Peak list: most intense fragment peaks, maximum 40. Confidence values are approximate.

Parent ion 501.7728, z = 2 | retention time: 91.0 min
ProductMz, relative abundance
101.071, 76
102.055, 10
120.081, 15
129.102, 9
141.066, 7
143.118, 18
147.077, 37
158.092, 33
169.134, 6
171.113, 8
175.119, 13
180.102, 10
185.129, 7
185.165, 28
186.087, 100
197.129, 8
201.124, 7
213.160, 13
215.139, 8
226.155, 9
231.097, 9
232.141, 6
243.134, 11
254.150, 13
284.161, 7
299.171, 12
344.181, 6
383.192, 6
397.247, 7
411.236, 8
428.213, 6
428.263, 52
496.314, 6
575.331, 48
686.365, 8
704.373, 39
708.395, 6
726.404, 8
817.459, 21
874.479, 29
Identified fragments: y4 at 575.331, y5 +E at 704.373, y6 +I at 817.459, b1 +[Carbamidomethyl]-Q at 186.087, b2 +I at 299.171, b3 +E at 428.213, y1-18 at 129.102, y5-18 at 686.365, y5-17(2+) at 344.181, a1 at 158.092, immonium Q at 101.071, immonium E at 102.055
Potential peptides: {"[Carbamidomethyl]-QIEKNWK": "moderate"}
Observed mass: 1001.531 Da

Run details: This one is from Homo sapiens. Experimental condition: material: skin stratum corneum (tape strip); clinical group: actinic keratosis lesion. The proteins were cleaved with trypsin. Instrument: Q Exactive (fragmentation by HCD).